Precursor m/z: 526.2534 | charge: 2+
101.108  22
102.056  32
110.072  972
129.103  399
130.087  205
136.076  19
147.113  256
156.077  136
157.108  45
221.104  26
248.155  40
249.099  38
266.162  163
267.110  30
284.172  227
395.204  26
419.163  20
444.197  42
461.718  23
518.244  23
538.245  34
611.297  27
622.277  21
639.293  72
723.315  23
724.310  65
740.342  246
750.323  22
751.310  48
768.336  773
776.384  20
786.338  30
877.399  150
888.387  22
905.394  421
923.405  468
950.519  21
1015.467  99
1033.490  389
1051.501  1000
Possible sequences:
  RYSMTEHK - 99%
PTMs: none | Mass error: +0.6 ppm | Intensity explained: 78% | Cleavages seen: 4 of 7 | Taxon: Bacillus subtilis | Precursor neutral mass: 1050.492 Da | Residues the ladder does not order: R1-M4
Assignments:
101.108  22 (immonium K)
102.056  32 (immonium E)
110.072  972 (immonium H)
129.103  399 (y1-H2O)
130.087  205 (y1-NH3)
136.076  19 (immonium Y)
147.113  256 (y1)
156.077  136 (unknown)
157.108  45 (unknown)
221.104  26 (unknown)
248.155  40 (unknown)
249.099  38 (int EH-H2O)
266.162  163 (y2-H2O)
267.110  30 (int EH)
284.172  227 (y2)
395.204  26 (y3-H2O)
419.163  20 (unknown)
444.197  42 (b7-H2O^2)
461.718  23 (unknown)
518.244  23 (unknown)
538.245  34 (b4)
611.297  27 (a5)
622.277  21 (unknown)
639.293  72 (b5)
723.315  23 (unknown)
724.310  65 (unknown)
740.342  246 (a6)
750.323  22 (b6-H2O)
751.310  48 (b6-NH3)
768.336  773 (b6)
776.384  20 (unknown)
786.338  30 (unknown)
877.399  150 (a7)
888.387  22 (unknown)
905.394  421 (b7)
923.405  468 (unknown)
950.519  21 (unknown)
1015.467  99 (unknown)
1033.490  389 (unknown)
1051.501  1000 (parent)

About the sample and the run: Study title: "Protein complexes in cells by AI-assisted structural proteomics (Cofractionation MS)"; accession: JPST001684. Organism of origin: Bacillus subtilis subsp. subtilis str. 168. The sample: strain: 168. Digestion: trypsin. Data acquired on Q Exactive.